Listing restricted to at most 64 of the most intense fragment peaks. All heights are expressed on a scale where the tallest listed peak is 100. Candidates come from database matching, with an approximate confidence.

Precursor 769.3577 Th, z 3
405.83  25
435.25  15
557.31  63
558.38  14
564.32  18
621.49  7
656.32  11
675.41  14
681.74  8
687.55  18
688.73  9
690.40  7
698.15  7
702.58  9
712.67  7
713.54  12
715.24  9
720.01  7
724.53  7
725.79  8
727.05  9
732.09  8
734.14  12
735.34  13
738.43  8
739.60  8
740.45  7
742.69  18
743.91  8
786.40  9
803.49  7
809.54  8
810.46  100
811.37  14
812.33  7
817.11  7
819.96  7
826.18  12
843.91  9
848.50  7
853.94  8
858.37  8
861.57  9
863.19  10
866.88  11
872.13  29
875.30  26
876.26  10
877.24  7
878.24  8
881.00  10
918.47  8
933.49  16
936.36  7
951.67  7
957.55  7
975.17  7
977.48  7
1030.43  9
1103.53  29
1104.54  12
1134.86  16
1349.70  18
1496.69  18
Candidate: DFTAEPTENGSEAFPGVPSPTR 90%
Theoretical neutral mass: 2305.0499 Da
Backbone bonds with an ion: 7 of 21
Neutral mass: 2305.051 Da
Order not shown by the fragments: D1-A4, P6-A13, P18-R22
Peak assignments: 405.83 (y8++) | 435.25 (b4) | 557.31 (y5) | 558.38 (y5 iso1) | 564.32 (b5) | 656.32 (y6) | 675.41 (b13++) | 713.54 (y7) | 810.46 (y8) | 811.37 (y8 iso1) | 817.11 (b16-H2O++) | 826.18 (b16++) | 872.13 (y17++) | 875.30 (b17++) | 936.36 (y18++) | 957.55 (y9) | 977.48 (a9) | 1349.70 (b13) | 1496.69 (b14)

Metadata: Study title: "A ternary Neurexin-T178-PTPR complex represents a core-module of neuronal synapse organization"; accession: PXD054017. The study's record names Mus musculus and Rattus norvegicus. Recorded for this sample: material: brain membrane fraction; treatment: affinity purification with anti-RTN4R; method: Orbitrap Elite, CID top10. The proteins were cleaved with trypsin. Low-resolution MS/MS; allow 0.5 m/z on fragment masses.